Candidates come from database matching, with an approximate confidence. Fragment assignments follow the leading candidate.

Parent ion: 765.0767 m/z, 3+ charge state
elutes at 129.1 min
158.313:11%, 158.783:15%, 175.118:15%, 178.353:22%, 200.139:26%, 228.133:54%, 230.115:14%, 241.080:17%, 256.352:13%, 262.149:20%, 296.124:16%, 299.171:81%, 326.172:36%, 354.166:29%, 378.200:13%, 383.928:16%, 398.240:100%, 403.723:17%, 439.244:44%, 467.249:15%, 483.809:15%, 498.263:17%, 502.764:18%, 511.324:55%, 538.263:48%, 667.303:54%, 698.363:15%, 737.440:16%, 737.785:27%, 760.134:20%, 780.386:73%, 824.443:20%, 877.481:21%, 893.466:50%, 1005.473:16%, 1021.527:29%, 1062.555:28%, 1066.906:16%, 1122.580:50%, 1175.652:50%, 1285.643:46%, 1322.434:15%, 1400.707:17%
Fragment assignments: {"y1": 175.118, "y2": 262.149, "y4": 538.263, "y5": 667.303, "y6": 780.386, "y7": 893.466, "y8": 1021.527, "y9": 1122.580, "y10": 1285.643, "b2": 228.133, "b3": 299.171, "b4": 398.240, "b5": 511.324, "b8": 824.443, "y8-NH3++": 502.764, "b9-H2O": 877.481, "a2": 200.139, "int(TQ)": 230.115, "int(LYT)": 378.200}
Peptide call: (cam)-VAAVLPESALYTQLLEFESR
Confidence: likely, 70%
Competing matches: none close
Precursor neutral mass: 2292.208 Da

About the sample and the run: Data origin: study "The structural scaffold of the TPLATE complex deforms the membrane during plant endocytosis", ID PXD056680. Sample from Arabidopsis thaliana. Cleavage enzyme: trypsin.